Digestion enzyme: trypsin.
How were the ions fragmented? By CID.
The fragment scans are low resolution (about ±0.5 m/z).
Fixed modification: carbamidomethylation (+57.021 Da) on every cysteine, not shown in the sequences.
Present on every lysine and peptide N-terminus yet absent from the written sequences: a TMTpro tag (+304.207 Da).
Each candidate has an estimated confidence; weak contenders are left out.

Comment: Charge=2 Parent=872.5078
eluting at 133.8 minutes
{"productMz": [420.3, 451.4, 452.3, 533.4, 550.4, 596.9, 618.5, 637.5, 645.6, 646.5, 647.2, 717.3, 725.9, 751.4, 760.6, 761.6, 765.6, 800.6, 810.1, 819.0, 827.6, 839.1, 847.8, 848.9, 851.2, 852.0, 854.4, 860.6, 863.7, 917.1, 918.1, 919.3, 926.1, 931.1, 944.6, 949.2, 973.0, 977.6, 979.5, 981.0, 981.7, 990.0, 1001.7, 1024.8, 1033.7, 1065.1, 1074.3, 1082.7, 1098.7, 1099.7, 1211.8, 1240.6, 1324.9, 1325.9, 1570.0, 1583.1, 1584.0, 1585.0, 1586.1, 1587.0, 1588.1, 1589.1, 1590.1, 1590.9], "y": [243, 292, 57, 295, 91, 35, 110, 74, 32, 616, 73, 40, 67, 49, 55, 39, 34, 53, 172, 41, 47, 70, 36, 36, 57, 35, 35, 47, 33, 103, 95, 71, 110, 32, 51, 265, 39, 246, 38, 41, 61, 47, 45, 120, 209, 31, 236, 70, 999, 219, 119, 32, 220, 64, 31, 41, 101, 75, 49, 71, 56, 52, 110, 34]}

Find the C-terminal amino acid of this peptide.
Arginine (R)

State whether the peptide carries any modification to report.
Modifications to report: none.

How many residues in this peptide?
The peptide has 13 residues.

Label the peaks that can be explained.
y8 at 944.6, y9 +G at 1001.7, y10 +P at 1098.7, y11 +L at 1211.8, y12 +L at 1324.9, b1 +D at 420.3, b2 +L at 533.4, b3 +L at 646.5, b5 +PG at 800.6, b12 at 1570.0, a3 at 618.5, precursor-H2O++ at 863.7, y10 isotope at 1099.7, y12 isotope at 1325.9

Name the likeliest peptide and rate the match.
* DLLPGPVTLVMER	99%

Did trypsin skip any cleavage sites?
No missed sites.